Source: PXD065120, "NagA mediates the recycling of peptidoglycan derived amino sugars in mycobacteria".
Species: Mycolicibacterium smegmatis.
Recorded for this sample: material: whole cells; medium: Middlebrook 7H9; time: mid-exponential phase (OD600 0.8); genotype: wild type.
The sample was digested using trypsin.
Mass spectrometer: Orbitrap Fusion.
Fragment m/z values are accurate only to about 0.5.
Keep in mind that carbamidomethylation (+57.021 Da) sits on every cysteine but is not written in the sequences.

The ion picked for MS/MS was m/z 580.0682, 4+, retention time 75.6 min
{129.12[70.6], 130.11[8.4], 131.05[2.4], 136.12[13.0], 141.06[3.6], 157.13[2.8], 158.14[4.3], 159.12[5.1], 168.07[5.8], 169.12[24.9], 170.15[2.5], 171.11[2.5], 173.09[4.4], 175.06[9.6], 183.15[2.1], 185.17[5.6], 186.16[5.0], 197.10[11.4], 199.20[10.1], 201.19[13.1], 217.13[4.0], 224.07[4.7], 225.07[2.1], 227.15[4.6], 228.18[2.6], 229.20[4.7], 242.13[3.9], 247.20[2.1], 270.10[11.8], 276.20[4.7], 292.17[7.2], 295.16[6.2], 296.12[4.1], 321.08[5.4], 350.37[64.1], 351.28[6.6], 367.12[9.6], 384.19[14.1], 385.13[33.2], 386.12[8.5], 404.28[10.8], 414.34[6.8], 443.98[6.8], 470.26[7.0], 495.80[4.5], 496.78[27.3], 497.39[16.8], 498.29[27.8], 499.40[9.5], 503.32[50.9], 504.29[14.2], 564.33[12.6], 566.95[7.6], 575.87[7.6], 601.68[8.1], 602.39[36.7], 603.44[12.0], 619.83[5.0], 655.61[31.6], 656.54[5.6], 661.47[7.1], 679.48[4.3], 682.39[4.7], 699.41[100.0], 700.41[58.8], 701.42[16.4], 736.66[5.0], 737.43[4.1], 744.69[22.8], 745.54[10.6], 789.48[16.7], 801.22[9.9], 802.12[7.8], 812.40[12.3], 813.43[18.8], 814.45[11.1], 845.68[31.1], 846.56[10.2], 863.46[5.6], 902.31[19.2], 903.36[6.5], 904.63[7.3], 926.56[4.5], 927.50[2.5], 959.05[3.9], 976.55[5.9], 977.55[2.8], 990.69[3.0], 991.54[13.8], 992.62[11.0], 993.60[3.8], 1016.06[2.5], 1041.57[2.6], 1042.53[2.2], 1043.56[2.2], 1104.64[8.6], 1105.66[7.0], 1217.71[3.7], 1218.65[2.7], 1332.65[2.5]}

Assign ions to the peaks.
175.06	y1
276.20	y2
404.28	y3
503.32	y4
602.39	y5
699.41	y6
350.37	y6++
990.69	y8
744.69	y12++
496.78	y12+++
845.68	y14++
564.33	y14+++
902.31	y15++
1016.06	y17++
157.13	y1-H2O
682.39	y6-NH3
168.07	b2-H2O
169.12	b2-NH3
270.10	b3-NH3
384.19	b4-H2O
385.13	b4-NH3
498.29	b5-NH3
812.40	b8-H2O
813.43	b8-NH3
926.56	b9-NH3
655.61	b12-H2O++
136.12	imm Y
386.12	b4-NH3 isotope
499.40	b5-NH3 isotope
504.29	y4 isotope
603.44	y5 isotope
700.41	y6 isotope
814.45	b8-NH3 isotope
927.50	b9-NH3 isotope

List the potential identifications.
  QGTDLLSDIRLDYKPVVQTR, 99%

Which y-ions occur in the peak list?
y1, y2, y3, y4, y5, y6, y8, y12, y14, y15 and y17.

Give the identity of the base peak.
Identity of m/z 699.41: y6 - the last 6 residues (PVVQTR), charge 1+.

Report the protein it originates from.
Succinate dehydrogenase flavoprotein subunit (sdhA, I7FYK4), residues 557 to 576.